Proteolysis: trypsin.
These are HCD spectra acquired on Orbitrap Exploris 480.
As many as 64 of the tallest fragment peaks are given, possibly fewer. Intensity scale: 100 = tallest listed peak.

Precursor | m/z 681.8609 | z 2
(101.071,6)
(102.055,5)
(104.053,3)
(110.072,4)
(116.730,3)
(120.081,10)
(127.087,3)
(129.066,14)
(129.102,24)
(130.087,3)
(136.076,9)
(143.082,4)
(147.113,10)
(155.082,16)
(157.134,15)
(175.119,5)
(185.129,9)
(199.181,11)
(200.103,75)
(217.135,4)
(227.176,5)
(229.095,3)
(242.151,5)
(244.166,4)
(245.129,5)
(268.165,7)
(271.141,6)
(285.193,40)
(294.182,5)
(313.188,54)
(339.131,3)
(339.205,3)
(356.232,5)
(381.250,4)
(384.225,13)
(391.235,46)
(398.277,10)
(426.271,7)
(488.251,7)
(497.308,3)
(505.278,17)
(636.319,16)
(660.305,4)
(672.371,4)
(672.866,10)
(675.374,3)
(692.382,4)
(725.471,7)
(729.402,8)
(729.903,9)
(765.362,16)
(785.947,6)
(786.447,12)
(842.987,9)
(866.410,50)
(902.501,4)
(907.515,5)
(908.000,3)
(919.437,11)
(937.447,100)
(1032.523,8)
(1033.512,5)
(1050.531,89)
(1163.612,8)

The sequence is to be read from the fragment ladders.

The precursor appears at m/z 681.8609 with charge 2+; its neutral mass is 1361.707 Da.

y series read C-terminus first; origin at water plus a proton (19.018):
y1 147.113: +128.095 = K
y2 294.182: +147.069 = F
y3 391.235: +97.053 = P
y4 505.278: +114.043 = N
y5 636.319: +131.041 = M
y6 765.362: +129.043 = E
y7 866.410: +101.048 = T
y8 937.447: +71.037 = A
y9 1050.531: +113.084 = L/I
y10 1163.612: +113.081 = L/I
Gap from the last y ion to MH+: 199.10 = a gap consistent with A + Q

Stepping through the b ions from the N-terminus, beginning from a proton (1.007):
b 129.066: +128.059 = a gap consistent with Q, or A + G
b 200.103: +71.037 = A
b 313.188: +113.085 = L/I
b 426.271: +113.083 = L/I
b 497.308: +71.037 = A

Combined: (128.059 Da)ALLATEMNPFK. These steps give only the mass of each gap. Any L could be I.

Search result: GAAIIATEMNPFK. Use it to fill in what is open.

Gap 128.059 -> GA (128.059)
The peptide's calculated mass is 1361.701 Da.

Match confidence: 99%
Matched peaks: 147.113 y1 | 294.182 y2 | 391.235 y3 | 505.278 y4 | 636.319 y5 | 765.362 y6 | 866.410 y7 | 937.447 y8 | 1050.531 y9 | 1163.612 y10 | 129.066 b2 | 200.103 b3 | 313.188 b4 | 426.271 b5 | 497.308 b6 | 129.102 y1-H2O | 130.087 y1-NH3 | 488.251 y4-NH3 | 919.437 y8-H2O | 1032.523 y9-H2O | 1033.512 y9-NH3 | 101.071 a2 | 285.193 a4 | 398.277 a5 | 143.082 internal AA | 157.134 internal AI-CO | 185.129 internal AI | 199.181 internal II-CO | 217.135 internal PF-CO | 227.176 internal II | 245.129 internal PF | 102.055 imm. E | 104.053 imm. M | 120.081 imm. F